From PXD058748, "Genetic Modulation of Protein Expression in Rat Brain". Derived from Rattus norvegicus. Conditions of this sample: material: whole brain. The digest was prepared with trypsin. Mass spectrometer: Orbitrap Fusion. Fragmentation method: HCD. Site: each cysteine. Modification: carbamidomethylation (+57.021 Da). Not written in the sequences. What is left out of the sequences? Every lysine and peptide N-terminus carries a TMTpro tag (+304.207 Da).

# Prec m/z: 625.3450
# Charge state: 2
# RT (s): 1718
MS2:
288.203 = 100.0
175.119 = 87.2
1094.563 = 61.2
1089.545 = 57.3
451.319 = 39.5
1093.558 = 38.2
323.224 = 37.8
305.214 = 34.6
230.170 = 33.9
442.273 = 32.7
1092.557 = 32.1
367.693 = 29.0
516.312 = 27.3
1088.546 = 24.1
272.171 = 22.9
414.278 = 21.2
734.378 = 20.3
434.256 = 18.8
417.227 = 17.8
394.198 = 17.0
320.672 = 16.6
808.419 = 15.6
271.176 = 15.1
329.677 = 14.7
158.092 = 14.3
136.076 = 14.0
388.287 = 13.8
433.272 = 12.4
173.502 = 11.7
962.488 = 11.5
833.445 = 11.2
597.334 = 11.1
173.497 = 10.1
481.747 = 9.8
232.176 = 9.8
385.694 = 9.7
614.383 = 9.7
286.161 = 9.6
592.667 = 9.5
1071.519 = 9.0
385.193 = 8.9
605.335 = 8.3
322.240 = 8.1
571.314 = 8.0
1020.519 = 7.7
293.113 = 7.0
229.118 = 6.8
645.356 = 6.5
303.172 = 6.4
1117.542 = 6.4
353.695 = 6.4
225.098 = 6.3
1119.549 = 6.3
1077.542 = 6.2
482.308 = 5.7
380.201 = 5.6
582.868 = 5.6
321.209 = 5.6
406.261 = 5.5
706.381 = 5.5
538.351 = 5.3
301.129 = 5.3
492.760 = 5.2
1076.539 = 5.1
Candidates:
1. HYEVEIR [0.98]
Mods: only the fixed ones | Elemental formula: C50[13C]7H89N13[15N]2O16 | Theoretical neutral mass: 1248.6787 Da | Backbone bonds with an ion: 6 of 6 | Protein's organism: Rattus norvegicus | Stretches of unproven order: none
Ions assigned: imm(Y) (136.076), y1-NH3 (158.092), y1 (175.119), y2-NH3 (271.176), y2 (288.203), tag ion (305.214), a1 (414.278), b4(2+) (417.227), b1 (442.273), b5(2+) (481.747), y4 (516.312), b2 (605.335), y5 (645.356), a3 (706.381), b3 (734.378), y6 (808.419), b4 (833.445), b5 (962.488)